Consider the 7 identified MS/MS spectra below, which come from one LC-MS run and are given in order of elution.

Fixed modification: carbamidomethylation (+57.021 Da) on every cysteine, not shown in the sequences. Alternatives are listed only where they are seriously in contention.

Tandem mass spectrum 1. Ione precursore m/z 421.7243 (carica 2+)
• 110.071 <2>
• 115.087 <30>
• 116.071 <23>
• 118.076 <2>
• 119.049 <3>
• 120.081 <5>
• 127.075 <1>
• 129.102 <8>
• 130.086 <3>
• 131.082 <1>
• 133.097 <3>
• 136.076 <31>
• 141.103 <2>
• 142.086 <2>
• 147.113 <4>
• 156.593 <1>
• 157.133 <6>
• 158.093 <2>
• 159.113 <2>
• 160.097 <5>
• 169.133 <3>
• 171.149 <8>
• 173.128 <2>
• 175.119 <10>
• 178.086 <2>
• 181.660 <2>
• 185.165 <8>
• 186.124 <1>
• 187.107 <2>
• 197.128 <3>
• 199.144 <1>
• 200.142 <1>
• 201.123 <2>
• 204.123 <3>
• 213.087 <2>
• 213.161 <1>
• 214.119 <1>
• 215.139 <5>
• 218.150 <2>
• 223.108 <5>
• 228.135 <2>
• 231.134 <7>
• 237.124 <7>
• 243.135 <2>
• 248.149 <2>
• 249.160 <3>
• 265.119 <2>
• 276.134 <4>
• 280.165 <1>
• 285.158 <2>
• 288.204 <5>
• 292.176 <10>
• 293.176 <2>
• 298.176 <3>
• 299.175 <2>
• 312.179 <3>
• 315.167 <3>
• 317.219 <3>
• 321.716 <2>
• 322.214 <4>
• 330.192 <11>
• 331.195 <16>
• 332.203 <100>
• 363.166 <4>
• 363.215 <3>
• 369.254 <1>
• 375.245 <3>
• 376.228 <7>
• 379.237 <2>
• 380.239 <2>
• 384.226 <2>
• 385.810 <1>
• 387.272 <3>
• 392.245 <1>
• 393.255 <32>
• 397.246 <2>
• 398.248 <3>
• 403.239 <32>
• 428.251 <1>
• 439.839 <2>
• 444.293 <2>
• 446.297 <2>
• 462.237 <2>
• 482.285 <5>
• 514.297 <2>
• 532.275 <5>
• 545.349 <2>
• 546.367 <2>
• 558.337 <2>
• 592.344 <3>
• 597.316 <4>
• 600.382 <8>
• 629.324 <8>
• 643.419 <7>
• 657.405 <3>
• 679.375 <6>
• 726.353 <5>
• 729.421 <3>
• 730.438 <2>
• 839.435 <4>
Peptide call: YSFQVAK
Estimated probability: 90%
Monoisotopic mass: 841.4334 Da
From protein: Probable conserved lipoprotein LpqF (lpqF, O06155)
Peak assignments:
- Imm-F, 120.081
- y1-H2O, 129.102
- y1-NH3, 130.086
- Imm-Y, 136.076
- y1, 147.113
- y2-NH3, 201.123
- y2, 218.150
- a2, 223.108
- y3, 317.219
- y4-NH3, 428.251
- y5, 592.344
- y6, 679.375

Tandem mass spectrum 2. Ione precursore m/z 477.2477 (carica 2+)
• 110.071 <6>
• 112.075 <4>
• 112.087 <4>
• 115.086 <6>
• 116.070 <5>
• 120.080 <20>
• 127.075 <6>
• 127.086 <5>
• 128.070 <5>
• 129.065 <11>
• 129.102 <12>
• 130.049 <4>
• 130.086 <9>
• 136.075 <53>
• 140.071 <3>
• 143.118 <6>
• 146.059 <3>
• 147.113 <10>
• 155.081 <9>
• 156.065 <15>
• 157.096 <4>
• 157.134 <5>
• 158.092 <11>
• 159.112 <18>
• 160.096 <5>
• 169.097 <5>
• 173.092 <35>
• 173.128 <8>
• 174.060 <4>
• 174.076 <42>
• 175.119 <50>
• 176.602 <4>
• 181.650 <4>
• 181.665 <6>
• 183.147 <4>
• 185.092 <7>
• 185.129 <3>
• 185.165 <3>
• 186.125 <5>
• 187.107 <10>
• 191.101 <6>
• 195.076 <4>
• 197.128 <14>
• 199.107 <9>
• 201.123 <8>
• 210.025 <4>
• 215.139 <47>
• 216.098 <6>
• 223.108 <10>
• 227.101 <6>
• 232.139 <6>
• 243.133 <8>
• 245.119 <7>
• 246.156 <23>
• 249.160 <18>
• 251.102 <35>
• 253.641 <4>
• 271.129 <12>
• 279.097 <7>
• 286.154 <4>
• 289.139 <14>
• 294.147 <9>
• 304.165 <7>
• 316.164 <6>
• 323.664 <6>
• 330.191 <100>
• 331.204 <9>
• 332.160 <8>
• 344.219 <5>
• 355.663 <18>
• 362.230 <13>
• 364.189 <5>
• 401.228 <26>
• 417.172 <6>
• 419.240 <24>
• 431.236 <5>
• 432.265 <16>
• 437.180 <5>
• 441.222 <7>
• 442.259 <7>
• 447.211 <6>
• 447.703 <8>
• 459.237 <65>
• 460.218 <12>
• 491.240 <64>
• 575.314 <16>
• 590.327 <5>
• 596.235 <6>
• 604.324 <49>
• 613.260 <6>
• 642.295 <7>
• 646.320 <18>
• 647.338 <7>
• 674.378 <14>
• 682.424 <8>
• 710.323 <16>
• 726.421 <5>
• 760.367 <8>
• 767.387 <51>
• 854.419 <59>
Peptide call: VSYICVGR
Estimated probability: 99%
Monoisotopic mass: 952.4800 Da
From protein: Glycolipid sulfotransferase Rv1373 (Rv1373, P9WGB9)
Peak assignments:
- Imm-R-NH3, 112.087
- Imm-Y, 136.075
- y1-NH3, 158.092
- a2, 159.112
- b2-H2O, 169.097
- y1, 175.119
- b2, 187.107
- y2, 232.139
- b3-H2O, 332.160
- internal-SYI, 364.189
- y4, 491.240
- y5, 604.324
- y6, 767.387
- y7, 854.419

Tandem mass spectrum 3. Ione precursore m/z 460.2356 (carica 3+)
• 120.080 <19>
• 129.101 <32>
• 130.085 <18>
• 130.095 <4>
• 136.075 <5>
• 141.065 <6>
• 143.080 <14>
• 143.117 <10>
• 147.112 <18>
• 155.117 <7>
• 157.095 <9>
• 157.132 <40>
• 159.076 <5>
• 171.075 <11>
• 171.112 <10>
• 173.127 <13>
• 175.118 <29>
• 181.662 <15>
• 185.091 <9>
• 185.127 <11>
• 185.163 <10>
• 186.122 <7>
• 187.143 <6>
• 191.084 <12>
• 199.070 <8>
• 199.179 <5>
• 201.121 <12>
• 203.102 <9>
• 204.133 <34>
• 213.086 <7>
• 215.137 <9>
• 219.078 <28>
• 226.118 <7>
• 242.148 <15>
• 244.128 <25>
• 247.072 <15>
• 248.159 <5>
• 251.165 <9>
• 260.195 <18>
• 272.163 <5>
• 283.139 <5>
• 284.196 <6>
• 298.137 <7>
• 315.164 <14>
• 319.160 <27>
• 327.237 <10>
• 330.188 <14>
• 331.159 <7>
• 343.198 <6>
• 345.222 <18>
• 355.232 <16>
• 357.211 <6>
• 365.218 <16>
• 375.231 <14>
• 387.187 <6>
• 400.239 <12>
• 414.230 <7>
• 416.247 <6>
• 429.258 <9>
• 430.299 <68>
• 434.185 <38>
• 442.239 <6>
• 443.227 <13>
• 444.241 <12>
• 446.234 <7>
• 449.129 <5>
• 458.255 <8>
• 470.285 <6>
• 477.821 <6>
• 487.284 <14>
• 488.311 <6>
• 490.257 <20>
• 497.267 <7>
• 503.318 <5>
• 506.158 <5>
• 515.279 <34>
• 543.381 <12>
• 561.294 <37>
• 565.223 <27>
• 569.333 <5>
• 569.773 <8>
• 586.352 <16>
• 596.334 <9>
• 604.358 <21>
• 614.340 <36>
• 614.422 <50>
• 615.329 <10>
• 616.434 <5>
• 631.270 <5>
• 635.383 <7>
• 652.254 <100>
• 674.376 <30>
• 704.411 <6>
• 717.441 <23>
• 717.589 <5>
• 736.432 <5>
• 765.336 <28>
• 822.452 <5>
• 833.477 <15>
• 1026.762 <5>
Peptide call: KDSIAVISMDDGK
Estimated probability: 99%
Monoisotopic mass: 1377.6810 Da
From protein: Probable enoyl-CoA hydratase EchA3 (Enoyl hydrase) (Unsaturated acyl-CoA hydratase) (Crotonase) (echA3, I6Y8B5)
Peak assignments:
- y1-H2O, 129.101
- y1-NH3, 130.085
- y1, 147.112
- y2-H2O, 186.122
- y2, 204.133
- b2-H2O, 226.118
- b2, 244.128
- internal-IAV, 284.196
- y3, 319.160
- b3, 331.159
- internal-DSIA, 387.187
- a4, 416.247
- y4, 434.185
- b4, 444.241
- internal-SMDD, 449.129
- a5, 487.284
- b5-H2O, 497.267
- b5, 515.279
- y5, 565.223
- a6, 586.352
- b6-H2O, 596.334
- b6, 614.340
- y6, 652.254
- y7, 765.336

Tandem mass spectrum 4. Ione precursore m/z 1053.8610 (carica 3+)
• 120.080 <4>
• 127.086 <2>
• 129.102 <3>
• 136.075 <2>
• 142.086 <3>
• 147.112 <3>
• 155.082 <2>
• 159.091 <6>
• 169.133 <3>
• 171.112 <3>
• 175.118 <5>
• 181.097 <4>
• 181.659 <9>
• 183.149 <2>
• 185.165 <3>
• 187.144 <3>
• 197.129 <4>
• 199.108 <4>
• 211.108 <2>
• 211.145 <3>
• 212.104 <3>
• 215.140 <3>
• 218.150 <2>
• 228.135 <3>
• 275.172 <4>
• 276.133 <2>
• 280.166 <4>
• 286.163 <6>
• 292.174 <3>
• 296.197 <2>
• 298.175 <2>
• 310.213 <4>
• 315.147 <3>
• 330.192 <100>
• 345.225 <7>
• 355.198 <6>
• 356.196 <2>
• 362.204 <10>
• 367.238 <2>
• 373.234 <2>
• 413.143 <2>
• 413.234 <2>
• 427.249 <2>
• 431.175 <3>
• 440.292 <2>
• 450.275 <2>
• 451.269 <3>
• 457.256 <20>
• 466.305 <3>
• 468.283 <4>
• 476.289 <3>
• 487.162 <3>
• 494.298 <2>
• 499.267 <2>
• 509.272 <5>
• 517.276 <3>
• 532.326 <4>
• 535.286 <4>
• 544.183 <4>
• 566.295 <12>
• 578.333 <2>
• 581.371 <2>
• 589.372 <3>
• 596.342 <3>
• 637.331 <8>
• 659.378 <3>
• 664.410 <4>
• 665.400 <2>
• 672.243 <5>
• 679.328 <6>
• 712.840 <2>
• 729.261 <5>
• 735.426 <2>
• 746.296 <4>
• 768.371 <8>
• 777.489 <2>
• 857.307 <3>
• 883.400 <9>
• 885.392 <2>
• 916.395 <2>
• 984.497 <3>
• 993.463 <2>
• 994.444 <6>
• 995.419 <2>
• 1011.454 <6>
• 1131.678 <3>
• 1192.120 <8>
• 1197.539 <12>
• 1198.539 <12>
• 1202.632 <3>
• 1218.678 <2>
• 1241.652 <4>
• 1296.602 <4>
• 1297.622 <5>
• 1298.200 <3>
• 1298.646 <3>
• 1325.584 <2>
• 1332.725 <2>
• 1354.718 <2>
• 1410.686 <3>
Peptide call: LTIPTVGIGAGPNCDGQVLVWQDMAGFSGAK
Estimated probability: 90%
Monoisotopic mass: 3158.5529 Da
From protein: 3-methyl-2-oxobutanoate hydroxymethyltransferase (panB, P9WIL7)
Peak assignments:
- Imm-F, 120.080
- y1-H2O, 129.102
- y1, 147.112
- Imm-W, 159.091
- a2, 187.144
- b2-H2O, 197.129
- b2, 215.140
- y2, 218.150
- internal-GIG, 228.135
- y3, 275.172
- internal-AGF, 276.133
- internal-PTV-H2O, 280.166
- internal-PTV, 298.175
- b3-H2O, 310.213
- internal-PTVG, 355.198
- y4, 362.204
- internal-PTVGI, 468.283
- internal-PNCD, 487.162
- y5, 509.272
- internal-PNCDG, 544.183
- y6, 566.295
- y7, 637.331
- b7-H2O, 664.410
- internal-PNCDGQ, 672.243
- y8, 768.371
- b8-H2O, 777.489
- y9, 883.400
- y10, 1011.454
- y11, 1197.539
- y11 isotope, 1198.539
- y12, 1296.602

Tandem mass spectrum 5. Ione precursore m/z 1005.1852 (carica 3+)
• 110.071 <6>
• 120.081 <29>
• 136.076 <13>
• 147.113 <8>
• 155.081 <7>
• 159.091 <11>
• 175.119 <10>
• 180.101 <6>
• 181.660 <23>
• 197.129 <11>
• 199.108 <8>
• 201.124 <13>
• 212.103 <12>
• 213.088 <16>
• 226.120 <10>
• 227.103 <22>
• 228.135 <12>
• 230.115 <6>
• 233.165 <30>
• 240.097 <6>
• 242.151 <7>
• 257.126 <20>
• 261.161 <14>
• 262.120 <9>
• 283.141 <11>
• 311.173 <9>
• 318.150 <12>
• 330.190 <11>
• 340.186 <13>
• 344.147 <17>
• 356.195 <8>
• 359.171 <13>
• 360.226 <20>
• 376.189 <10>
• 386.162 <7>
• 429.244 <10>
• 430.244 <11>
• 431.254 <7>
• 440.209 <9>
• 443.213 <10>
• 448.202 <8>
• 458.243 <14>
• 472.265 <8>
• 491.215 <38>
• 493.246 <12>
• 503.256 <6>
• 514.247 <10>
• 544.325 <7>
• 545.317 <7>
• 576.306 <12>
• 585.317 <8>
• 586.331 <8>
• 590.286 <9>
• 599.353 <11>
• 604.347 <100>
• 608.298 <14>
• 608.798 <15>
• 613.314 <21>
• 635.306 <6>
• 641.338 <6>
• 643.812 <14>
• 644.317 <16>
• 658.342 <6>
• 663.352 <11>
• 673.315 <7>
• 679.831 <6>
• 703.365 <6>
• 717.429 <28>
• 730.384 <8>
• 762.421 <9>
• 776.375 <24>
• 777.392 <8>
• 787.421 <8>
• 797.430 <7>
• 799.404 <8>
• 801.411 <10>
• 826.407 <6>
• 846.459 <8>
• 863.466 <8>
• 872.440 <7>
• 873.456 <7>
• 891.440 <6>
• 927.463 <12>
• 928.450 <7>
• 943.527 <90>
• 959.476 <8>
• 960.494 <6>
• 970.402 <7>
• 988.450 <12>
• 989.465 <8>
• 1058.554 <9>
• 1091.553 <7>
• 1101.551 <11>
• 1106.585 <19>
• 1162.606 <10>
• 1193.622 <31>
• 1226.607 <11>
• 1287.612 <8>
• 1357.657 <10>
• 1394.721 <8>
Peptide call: FIDDIVAGQVFINGMTVSYPELPFGGVK
Estimated probability: 99%
Monoisotopic mass: 3012.5307 Da
From protein: Succinate-semialdehyde dehydrogenase [NADP(+)] 1 (gabD1, P9WNX9)
Peak assignments:
- Imm-F, 120.081
- Imm-Y, 136.076
- y1, 147.113
- internal-VAG, 228.135
- a2, 233.165
- internal-AGQ, 257.126
- b2, 261.161
- internal-FGG, 262.120
- internal-PEL, 340.186
- internal-IDD, 344.147
- internal-VAGQ, 356.195
- internal-PFGG, 359.171
- y4, 360.226
- b3, 376.189
- internal-DDIV, 443.213
- internal-PFGGV, 458.243
- y9++, 472.265
- b4, 491.215
- y6, 604.347
- b6, 703.365
- y7, 717.429
- y8, 846.459
- y9, 943.527
- b9, 959.476
- b10, 1058.554
- y10, 1106.585
- y11, 1193.622
Further peaks fit a co-eluting peptide: FGATHVYPDINAALM(+15.99)GIAEVTYGLM(+15.99)AQK, 3+, precursor 1005.17. Ions: y4 493.246, b6 613.314, y6 663.352, b7 776.375, y8 927.463, b9 988.450, y11 1226.607, b13 1357.657

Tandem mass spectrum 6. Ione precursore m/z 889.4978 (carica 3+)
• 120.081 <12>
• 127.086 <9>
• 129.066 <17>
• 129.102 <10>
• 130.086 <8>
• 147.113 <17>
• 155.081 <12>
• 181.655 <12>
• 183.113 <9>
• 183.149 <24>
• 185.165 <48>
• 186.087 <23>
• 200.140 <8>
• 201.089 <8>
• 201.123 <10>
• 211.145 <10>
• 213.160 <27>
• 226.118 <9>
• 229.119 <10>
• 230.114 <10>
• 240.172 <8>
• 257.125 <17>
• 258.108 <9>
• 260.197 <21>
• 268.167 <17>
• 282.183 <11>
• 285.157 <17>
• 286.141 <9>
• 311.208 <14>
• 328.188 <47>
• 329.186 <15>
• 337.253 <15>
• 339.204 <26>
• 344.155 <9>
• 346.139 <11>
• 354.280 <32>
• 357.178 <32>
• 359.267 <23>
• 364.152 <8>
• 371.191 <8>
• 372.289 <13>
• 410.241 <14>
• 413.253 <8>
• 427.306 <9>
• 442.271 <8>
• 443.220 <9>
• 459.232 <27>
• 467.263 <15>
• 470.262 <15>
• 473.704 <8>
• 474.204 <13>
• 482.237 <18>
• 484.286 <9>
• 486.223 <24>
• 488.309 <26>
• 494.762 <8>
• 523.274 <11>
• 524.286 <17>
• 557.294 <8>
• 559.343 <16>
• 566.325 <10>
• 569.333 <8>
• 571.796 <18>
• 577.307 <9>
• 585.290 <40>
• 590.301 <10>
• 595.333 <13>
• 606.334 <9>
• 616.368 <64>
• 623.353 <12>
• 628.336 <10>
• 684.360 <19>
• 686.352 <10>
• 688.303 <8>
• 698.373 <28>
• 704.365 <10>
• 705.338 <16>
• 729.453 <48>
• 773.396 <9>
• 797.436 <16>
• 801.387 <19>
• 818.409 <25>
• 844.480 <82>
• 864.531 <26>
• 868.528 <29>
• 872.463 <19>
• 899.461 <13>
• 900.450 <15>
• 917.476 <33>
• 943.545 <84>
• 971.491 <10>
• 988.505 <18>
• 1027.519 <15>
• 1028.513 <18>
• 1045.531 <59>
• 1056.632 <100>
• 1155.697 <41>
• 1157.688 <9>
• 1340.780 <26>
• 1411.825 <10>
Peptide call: VLDFTQNVAGPLAGQVLVDLGAEVIK
Estimated probability: 99%
Monoisotopic mass: 2665.4691 Da
From protein: Probable fatty acyl-CoA transferase Rv3272 (Rv3272, P96877)
Peak assignments:
- Imm-F, 120.081
- internal-GP-CO, 127.086
- internal-AG, 129.066
- y1-H2O, 129.102
- y1-NH3, 130.086
- y1, 147.113
- internal-GP, 155.081
- internal-PL-CO, 183.149
- a2, 185.165
- internal-GQ, 186.087
- internal-AE, 201.089
- internal-LD-CO, 201.123
- internal-PL, 211.145
- b2, 213.160
- internal-AGP, 226.118
- internal-LD, 229.119
- internal-TQ, 230.114
- internal-AGQ, 257.125
- internal-GAE, 258.108
- y2, 260.197
- internal-GPL, 268.167
- internal-PLA, 282.183
- internal-NVA, 285.157
- internal-DLG, 286.141
- b3, 328.188
- internal-AGPL, 339.204
- internal-TQN, 344.155
- internal-DFT-H2O, 346.139
- internal-DLGA, 357.178
- y3, 359.267
- internal-DFT, 364.152
- internal-LGAE, 371.191
- internal-PLAGQ, 467.263
- y4, 488.309
- y5, 559.343
- y6, 616.368
- b6-H2O, 686.352
- b6, 704.365
- y7, 729.453
- b7-NH3, 801.387
- b7, 818.409
- y8, 844.480
- b8-H2O, 899.461
- b8-NH3, 900.450
- b8, 917.476
- y9, 943.545
- b9-NH3, 971.491
- b9, 988.505
- b10-H2O, 1027.519
- b10-NH3, 1028.513
- b10, 1045.531
- y10, 1056.632
- y11, 1155.697
- y13, 1340.780
- y14, 1411.825

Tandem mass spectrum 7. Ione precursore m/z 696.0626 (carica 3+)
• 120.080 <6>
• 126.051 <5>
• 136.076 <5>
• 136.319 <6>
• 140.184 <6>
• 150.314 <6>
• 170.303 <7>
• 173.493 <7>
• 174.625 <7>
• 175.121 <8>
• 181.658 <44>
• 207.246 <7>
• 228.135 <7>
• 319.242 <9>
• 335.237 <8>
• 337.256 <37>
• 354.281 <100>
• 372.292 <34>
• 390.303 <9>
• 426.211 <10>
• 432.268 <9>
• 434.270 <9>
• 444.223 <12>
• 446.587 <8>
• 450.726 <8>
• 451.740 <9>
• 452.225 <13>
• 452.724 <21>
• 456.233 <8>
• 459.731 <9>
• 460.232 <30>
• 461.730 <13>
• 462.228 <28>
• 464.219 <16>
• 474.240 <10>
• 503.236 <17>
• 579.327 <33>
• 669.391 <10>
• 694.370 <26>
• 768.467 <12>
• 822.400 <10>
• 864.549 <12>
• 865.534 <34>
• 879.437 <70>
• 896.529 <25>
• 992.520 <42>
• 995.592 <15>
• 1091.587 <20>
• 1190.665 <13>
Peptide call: VTGIGQLVQVVLGQDFSAVR
Estimated probability: 90%
Monoisotopic mass: 2085.1582 Da
From protein: Conserved protein (Rv0822c, I6WZI4)
Peak assignments:
- Imm-F, 120.080
- y1, 175.121
- internal-GIG, 228.135
- y5, 579.327
- b7, 669.391
- b8, 768.467
- y8, 879.437
- b9, 896.529
- y9, 992.520
- b10, 995.592
- y10, 1091.587
- y11, 1190.665

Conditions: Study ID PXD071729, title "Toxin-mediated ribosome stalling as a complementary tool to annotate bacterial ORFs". Species sampled: Mycobacterium tuberculosis H37Rv. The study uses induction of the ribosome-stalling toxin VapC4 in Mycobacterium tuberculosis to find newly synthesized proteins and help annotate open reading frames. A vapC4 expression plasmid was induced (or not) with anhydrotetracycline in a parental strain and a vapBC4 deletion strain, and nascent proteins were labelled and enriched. Enzyme used for proteolysis: trypsin. Tandem mass spectra were obtained on Orbitrap Eclipse.